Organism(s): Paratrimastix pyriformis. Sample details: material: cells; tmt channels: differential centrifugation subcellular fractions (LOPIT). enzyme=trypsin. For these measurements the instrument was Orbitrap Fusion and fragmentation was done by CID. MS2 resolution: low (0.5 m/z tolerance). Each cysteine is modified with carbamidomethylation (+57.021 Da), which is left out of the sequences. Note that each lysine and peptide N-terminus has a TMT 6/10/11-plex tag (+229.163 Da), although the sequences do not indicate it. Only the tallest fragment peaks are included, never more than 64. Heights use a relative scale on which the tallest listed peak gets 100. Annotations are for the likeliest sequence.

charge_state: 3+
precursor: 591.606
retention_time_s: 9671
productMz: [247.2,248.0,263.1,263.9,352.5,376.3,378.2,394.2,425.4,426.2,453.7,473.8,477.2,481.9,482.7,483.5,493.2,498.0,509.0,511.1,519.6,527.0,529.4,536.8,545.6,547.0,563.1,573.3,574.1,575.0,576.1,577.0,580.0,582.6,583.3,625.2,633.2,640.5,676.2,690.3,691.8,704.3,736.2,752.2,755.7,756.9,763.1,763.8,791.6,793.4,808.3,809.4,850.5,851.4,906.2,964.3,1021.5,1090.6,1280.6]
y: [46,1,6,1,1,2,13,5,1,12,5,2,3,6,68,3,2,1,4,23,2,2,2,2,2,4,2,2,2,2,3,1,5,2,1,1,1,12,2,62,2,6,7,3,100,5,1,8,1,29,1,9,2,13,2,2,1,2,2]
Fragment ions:
| m/z | ion |
|---|---|
| 247.2 | y2 |
| 394.2 | y3 |
| 493.2 | y4 |
| 752.2 | y6 |
| 809.4 | y7 |
| 704.3 | b5 |
| 851.4 | b6 |
| 426.2 | b6^2 |
| 482.7 | b7^2 |
| 511.1 | b8^2 |
| 640.5 | b10^2 |
| 690.3 | b11^2 |
| 763.8 | b12^2 |
Match: CGADAFLGCVVM(ox)PM
Probability correct: 0.50
Not ruled out: CGADAFLGCVVMPM(ox) (0.40)
Source protein: Acetyl-CoA synthetase (PAPYR_1269, A0ABQ8UX06) | Species: Paratrimastix pyriformis | Precursor neutral mass: 1771.796 Da